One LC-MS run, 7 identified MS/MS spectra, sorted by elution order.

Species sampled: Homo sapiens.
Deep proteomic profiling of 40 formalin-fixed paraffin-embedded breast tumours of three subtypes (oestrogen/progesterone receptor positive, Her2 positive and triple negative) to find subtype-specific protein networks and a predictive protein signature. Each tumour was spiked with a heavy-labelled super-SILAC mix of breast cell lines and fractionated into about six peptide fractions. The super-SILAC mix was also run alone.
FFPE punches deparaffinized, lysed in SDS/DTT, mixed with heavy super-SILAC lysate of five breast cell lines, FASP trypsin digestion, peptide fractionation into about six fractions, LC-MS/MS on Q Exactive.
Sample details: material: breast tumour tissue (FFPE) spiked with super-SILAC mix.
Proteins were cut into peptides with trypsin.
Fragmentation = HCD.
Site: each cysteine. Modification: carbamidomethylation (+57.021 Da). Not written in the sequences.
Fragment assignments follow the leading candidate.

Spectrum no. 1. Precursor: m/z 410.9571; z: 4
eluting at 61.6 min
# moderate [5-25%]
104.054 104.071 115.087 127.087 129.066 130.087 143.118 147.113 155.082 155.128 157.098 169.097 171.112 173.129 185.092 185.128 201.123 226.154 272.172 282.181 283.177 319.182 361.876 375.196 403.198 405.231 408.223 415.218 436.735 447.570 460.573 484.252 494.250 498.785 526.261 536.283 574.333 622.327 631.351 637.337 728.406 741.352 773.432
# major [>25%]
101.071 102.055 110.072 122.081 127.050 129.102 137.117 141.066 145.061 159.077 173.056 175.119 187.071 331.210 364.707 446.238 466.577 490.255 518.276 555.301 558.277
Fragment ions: y1 at 175.119; y3 at 331.210; y4 at 446.238; y5 at 574.333; y6 at 631.351; y7 at 728.406; y7^2 at 364.707; y8^2 at 408.223; y9^2 at 436.735; y10^2 at 494.250; y12^2 at 558.277; y13^2 at 622.327; y13^3 at 415.218; y14^3 at 447.570; y15^3 at 466.577; y16^3 at 490.255; b2 at 173.056; b6 at 526.261; a2 at 145.061; int GPK at 283.177
First choice: GDAGPKGADGSPGKDGVR, 99%

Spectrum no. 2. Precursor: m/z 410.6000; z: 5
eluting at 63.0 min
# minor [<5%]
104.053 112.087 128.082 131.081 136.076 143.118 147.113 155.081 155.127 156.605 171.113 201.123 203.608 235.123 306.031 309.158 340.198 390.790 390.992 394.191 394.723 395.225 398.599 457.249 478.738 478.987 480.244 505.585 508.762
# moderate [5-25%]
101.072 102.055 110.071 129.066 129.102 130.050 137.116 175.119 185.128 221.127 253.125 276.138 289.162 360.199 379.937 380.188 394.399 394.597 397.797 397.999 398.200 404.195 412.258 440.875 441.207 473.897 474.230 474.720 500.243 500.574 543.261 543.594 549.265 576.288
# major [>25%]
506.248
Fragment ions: y1 at 175.119; y2 at 289.162; y3 at 360.199; y8^2 at 474.720; y11^3 at 440.875; y12^3 at 473.897; y13^3 at 506.248; y14^3 at 549.265; b2 at 276.138; b3 at 404.195; b3-CH4SO at 340.198; precursor-CH4SO^5 at 397.797; Imm-Q at 101.072; Imm-E at 102.055; Imm-M at 104.053; Imm-R-NH3 at 112.087; precursor-CH4SO^5 isotope at 397.999; precursor-CH4SO^5 2nd isotope at 398.200; y11^3 isotope at 441.207; y12^3 isotope at 474.230
First choice: M[Oxidation]KQEPVRSEEGRDMANR, 99%

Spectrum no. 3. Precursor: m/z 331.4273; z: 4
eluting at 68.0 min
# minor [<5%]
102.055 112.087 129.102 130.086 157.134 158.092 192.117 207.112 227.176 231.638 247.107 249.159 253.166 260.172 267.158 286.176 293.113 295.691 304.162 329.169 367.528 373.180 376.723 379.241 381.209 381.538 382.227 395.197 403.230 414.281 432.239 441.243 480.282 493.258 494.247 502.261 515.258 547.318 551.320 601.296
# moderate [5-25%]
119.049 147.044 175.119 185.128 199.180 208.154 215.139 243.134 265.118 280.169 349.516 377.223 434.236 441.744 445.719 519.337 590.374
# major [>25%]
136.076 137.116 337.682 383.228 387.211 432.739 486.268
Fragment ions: y1 at 175.119; y2 at 304.162; y3 at 403.230; y4^2 at 280.169; y5^2 at 337.682; y6^2 at 395.197; y7^2 at 445.719; y8^3 at 349.516; y9^3 at 387.211; y1-NH3 at 158.092; y5-NH3^2 at 329.169; y8-NH3^2 at 515.258; a2 at 249.159; int RTD at 373.180; int LRTD at 486.268; Imm-E at 102.055; Imm-R-NH3 at 112.087; Imm-Y at 136.076
First choice: YLRTDDRVER, 99%

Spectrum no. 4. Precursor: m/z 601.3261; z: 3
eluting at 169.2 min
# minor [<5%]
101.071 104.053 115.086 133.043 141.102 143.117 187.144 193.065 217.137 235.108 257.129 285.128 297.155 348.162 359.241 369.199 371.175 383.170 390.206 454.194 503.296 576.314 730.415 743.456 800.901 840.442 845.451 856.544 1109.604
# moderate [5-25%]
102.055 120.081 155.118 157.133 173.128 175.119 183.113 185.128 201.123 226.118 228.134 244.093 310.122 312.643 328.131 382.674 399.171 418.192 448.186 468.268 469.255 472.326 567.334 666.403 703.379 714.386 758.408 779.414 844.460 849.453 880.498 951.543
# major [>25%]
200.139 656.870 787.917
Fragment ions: y1 at 175.119; y3 at 359.241; y4 at 472.326; y7 at 844.460; y11^2 at 656.870; y12^2 at 714.386; y13^2 at 787.917; b2 at 228.134; y13-NH3^2 at 779.414; a2 at 200.139; int AI-CO at 157.133; int AI at 185.128; int DQ at 244.093; Imm-Q at 101.071; Imm-E at 102.055; Imm-F at 120.081
First choice: NIFDQRAIENELLAR, 98%

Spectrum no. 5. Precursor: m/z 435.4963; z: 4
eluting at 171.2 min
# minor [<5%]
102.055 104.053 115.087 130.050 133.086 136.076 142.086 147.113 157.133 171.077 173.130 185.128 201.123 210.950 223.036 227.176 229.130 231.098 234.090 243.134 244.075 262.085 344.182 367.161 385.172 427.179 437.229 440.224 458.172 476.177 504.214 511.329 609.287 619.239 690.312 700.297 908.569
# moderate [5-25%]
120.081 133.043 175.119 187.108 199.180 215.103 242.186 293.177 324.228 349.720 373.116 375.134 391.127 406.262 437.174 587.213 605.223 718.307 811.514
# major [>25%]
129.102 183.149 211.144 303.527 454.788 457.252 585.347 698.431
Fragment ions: y1 at 175.119; y4 at 457.252; y4^2 at 229.130; y5 at 585.347; y5^2 at 293.177; y6 at 698.431; y6^2 at 349.720; y7 at 811.514; y7^2 at 406.262; y8 at 908.569; y8^2 at 454.788; y8^3 at 303.527; y9^2 at 511.329; b2 at 215.103; b3 at 375.134; b4 at 476.177; b5 at 605.223; b6 at 718.307; y4-NH3 at 440.224; b4-H2O at 458.172; b5-H2O at 587.213; b6-H2O at 700.297; a2 at 187.108; a6 at 690.312; int LP-CO at 183.149; int LL-CO at 199.180; int LP at 211.144; int LL at 227.176; int TE at 231.098; int CT-CO at 234.090; int IK at 242.186; int EL at 243.134; int CT-H2O at 244.075; int CT at 262.085; int LLP at 324.228; int TEL at 344.182; int CTE-H2O at 373.116; int CTE at 391.127; int CTEL at 504.214; Imm-E at 102.055; Imm-C(cam) at 133.043
First choice: DVCTELLPLIKPQGR, 99%

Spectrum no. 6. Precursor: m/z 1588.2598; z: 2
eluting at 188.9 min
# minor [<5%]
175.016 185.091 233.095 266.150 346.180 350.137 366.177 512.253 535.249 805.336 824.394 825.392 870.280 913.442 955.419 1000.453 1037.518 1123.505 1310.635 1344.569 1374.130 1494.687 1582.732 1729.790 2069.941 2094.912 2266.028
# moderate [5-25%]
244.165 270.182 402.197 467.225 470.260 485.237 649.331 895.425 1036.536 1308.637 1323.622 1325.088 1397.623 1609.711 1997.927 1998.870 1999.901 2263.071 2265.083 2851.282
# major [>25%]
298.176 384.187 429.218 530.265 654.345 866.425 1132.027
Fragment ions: y2 at 244.165; y4 at 470.260; y6 at 654.345; y8 at 866.425; y10 at 1036.536; y13 at 1308.637; y15 at 1494.687; y20 at 1997.927; y23 at 2263.071; y23^2 at 1132.027; y28^2 at 1323.622; y29^2 at 1374.130; b2 at 185.091; b3 at 298.176; b4 at 429.218; b5 at 530.265; b10 at 913.442; y23-NH3^2 at 1123.505; b5-H2O at 512.253; b9-H2O at 824.394; b10-H2O at 895.425; a3 at 270.182; int MT at 233.095; int APP at 266.150; int LMT at 346.180; int DFS at 350.137; int PGTGA at 384.187; int PPAPGD at 535.249
First choice: [Acetyl]-AALMTPGTGAPPAPGDFSGEGSQGLPDPSPEPK, 90%

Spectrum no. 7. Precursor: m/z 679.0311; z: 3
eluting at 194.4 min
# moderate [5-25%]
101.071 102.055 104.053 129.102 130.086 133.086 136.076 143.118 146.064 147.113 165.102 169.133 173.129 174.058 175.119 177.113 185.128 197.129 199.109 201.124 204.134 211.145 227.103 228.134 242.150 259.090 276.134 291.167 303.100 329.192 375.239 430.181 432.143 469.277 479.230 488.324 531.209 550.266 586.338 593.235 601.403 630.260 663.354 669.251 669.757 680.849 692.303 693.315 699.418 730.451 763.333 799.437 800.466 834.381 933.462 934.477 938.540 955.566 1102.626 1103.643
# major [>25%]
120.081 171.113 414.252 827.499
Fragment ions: y1 at 175.119; y3 at 375.239; y4 at 488.324; y5 at 601.403; y6 at 730.451; y7 at 827.499; y7^2 at 414.252; y8 at 955.566; y9 at 1102.626; b2 at 171.113; b3 at 242.150; b8 at 834.381; y8-NH3 at 938.540; y8-H2O^2 at 469.277; a2 at 143.118; int VT-CO at 173.129; int LA at 185.128; int PT at 199.109; int VT at 201.124; int PE at 227.103; int FQ at 276.134; int PTCAY at 593.235; int PTCAYV at 692.303; Imm-Q at 101.071; Imm-E at 102.055; Imm-F at 120.081; Imm-Y at 136.076
First choice: GLAPTCAYVFQPELLVTR, 99%